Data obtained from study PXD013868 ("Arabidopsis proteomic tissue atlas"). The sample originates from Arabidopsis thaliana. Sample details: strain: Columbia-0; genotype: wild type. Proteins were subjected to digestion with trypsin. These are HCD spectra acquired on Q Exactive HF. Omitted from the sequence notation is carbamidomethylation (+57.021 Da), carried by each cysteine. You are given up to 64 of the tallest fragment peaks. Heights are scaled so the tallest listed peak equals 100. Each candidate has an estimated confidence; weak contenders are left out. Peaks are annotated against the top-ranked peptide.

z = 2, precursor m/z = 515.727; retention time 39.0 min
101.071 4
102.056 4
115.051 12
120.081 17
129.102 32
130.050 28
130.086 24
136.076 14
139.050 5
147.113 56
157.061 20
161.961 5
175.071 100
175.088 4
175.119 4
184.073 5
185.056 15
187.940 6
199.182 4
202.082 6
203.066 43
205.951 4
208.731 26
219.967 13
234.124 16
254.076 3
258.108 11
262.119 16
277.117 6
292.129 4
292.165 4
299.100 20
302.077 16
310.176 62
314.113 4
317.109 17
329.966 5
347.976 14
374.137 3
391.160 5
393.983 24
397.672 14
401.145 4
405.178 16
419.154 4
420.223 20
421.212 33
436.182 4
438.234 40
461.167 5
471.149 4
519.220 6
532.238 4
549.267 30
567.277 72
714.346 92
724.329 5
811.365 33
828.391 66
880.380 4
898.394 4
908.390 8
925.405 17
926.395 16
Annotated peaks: a2+ at 175.071; y5+ at 714.346; y4+ at 567.277; y6+ at 828.391; y2+ at 310.176; y1+ at 147.113; b2+ at 203.066; y3+ at 438.234; y6-NH3+ at 811.365; y3-NH3+ at 421.212; y1-H2O+ at 129.102; y4-H2O+ at 549.267; y1-NH3+ at 130.086; y3-H2O+ at 420.223; b3-H2O+ at 299.100; immonium F at 120.081; b3+ at 317.109; FEQ internal at 405.178; NF-CO internal at 234.124; NF internal at 262.119; b2-H2O+ at 185.056; immonium Y at 136.076; EQ internal at 258.108; FE internal at 277.117; NFEQ internal at 519.220; SN internal at 202.082; NFE internal at 391.160; SN-H2O internal at 184.073; y2-H2O+ at 292.165; immonium E at 102.056; immonium Q at 101.071; y7-NH3+ at 898.394; QY internal at 292.129
Top candidate: DSNFEQYK - 99%
Elemental formula: C45H63N11O17; Intensity explained: 76%; Bonds covered: 6 of 7; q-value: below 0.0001; Stretches of unproven order: D1-S2